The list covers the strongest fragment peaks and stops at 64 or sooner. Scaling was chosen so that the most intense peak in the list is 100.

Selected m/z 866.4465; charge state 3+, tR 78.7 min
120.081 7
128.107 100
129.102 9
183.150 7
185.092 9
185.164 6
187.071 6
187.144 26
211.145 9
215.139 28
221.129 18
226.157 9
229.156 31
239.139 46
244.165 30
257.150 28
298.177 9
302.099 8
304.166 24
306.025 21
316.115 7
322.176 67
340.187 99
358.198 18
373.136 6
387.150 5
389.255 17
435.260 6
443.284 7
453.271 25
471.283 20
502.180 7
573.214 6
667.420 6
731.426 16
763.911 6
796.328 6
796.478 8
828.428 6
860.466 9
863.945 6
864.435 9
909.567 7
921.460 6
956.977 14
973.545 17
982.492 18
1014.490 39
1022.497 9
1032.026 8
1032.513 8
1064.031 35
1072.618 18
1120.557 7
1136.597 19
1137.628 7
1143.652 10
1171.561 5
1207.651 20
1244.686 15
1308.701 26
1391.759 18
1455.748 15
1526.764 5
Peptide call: [+42.0106]-LTTLVDADAEAFTAYLEAM[+15.9949]RLPK
Certainty: 85%
Modified residues: acetylation on the N-terminus and oxidation on M19; Precursor mass error: +3.2 ppm; Explained intensity: 71%; Residues whose order the peaks leave open: L1-T2, A11-F12, A14-Y15, A18-L21, P22-K23
Ions assigned:
120.08	Imm-F
128.11	a1+
129.10	y1-H2O+
183.15	LP-CO internal
187.07	DA internal
187.14	TL-CO internal
211.15	LP internal
215.14	TL internal
226.16	y2-H2O+
229.16	a2+
239.14	b2-H2O+
244.17	y2+
257.15	b2+
302.10	DAD internal
316.12	DAE internal
340.19	b3-H2O+
358.20	b3+
373.14	DADA internal
387.15	ADAE internal
443.28	a4+
453.27	b4-H2O+
471.28	b4+
731.43	y6+
763.91	y13++
828.43	y14++
860.47	y7+
863.95	y15++
921.46	y16++
956.98	y17++
973.55	y8+
982.49	y18-CH4SO++
1014.49	y18++
1032.03	y19-CH4SO++
1064.03	y19++
1072.62	y9-CH4SO+
1120.56	y20++
1143.65	y10-CH4SO+
1207.65	y10+
1308.70	y11+

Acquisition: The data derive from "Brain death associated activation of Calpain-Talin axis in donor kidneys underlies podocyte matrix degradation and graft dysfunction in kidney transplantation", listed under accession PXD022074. Biological source: Homo sapiens. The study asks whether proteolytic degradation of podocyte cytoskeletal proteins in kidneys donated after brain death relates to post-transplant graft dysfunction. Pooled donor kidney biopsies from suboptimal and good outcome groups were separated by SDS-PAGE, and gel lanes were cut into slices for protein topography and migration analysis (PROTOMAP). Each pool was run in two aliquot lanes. Digestion enzyme: trypsin. Instrument | Q Exactive HF.